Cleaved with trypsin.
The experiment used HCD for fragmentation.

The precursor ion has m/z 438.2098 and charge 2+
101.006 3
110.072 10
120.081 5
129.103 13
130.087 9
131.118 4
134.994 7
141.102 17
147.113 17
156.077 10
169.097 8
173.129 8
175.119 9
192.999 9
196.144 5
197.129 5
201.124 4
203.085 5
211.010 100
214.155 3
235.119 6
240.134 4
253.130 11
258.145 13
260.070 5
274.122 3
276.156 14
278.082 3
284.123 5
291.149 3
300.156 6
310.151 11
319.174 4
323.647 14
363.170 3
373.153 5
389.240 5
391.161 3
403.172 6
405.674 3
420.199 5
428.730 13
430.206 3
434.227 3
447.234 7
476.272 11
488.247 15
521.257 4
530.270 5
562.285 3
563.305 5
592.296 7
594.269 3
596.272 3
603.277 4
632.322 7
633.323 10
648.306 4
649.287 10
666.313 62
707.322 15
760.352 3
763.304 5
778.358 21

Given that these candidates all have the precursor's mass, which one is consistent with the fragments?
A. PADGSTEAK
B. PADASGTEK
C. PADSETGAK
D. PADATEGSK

Choice B (PADASGTEK). Match counts for b and y ions: 6 for A, 9 for B, 7 for C and 7 for D.

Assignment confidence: 99%
Ion assignments: y1-H2O (129.103), y1-NH3 (130.087), a2 (141.102), y1 (147.113), b2 (169.097), y2-H2O (258.145), y2 (276.156), b3 (284.123), y4 (434.227), y5 (521.257), y6 (592.296), y7 (707.322), y8-H2O (760.352), y8 (778.358)